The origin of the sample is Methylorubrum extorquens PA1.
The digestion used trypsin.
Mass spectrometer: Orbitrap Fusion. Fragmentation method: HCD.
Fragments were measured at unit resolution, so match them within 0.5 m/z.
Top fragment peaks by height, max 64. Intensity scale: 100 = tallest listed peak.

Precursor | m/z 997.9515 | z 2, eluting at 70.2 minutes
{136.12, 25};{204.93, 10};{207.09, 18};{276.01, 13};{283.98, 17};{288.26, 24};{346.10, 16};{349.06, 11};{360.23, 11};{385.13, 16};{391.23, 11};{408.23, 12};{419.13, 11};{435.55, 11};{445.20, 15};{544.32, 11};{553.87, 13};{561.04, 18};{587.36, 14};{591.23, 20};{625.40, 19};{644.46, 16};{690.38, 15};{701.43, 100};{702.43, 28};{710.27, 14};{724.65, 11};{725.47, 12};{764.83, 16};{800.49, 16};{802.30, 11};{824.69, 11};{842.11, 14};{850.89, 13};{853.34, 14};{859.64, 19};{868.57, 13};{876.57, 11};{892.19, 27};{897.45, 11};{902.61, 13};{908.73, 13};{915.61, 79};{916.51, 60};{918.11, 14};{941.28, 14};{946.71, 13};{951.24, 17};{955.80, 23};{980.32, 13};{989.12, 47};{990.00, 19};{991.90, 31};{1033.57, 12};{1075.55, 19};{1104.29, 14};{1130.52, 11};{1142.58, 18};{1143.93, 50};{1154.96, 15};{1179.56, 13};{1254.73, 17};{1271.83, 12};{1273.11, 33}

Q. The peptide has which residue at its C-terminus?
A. Arginine, i.e. R.

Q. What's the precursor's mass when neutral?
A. 1993.888 Da, i.e. (m/z − 1.00728) × 2.

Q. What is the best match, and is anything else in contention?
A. AYDDC[Carbamidomethyl]VENIDVGGPAMIR
Est. probability: 0.99

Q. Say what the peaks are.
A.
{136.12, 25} Y immonium;{204.93, 10} ?;{207.09, 18} a2;{276.01, 13} ?;{283.98, 17} ?;{288.26, 24} y2;{346.10, 16} ?;{349.06, 11} ?;{360.23, 11} ?;{385.13, 16} ?;{391.23, 11} ?;{408.23, 12} ?;{419.13, 11} ?;{435.55, 11} ?;{445.20, 15} ?;{544.32, 11} ?;{553.87, 13} ?;{561.04, 18} ?;{587.36, 14} y5;{591.23, 20} ?;{625.40, 19} ?;{644.46, 16} y6;{690.38, 15} ?;{701.43, 100} y7;{702.43, 28} y7 13C;{710.27, 14} ?;{724.65, 11} ?;{725.47, 12} ?;{764.83, 16} ?;{800.49, 16} y8;{802.30, 11} ?;{824.69, 11} ?;{842.11, 14} ?;{850.89, 13} ?;{853.34, 14} b7;{859.64, 19} ?;{868.57, 13} ?;{876.57, 11} ?;{892.19, 27} ?;{897.45, 11} ?;{902.61, 13} ?;{908.73, 13} ?;{915.61, 79} y9;{916.51, 60} ?;{918.11, 14} ?;{941.28, 14} ?;{946.71, 13} ?;{951.24, 17} ?;{955.80, 23} ?;{980.32, 13} ?;{989.12, 47} precursor-18^2;{990.00, 19} ?;{991.90, 31} ?;{1033.57, 12} ?;{1075.55, 19} ?;{1104.29, 14} ?;{1130.52, 11} ?;{1142.58, 18} y11;{1143.93, 50} ?;{1154.96, 15} ?;{1179.56, 13} ?;{1254.73, 17} ?;{1271.83, 12} y12;{1273.11, 33} ?

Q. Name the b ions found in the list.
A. b7.

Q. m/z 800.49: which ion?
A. The ion y8 gives the peak at m/z 800.49; it corresponds to the last 8 residues (VGGPAMIR), charge 1+.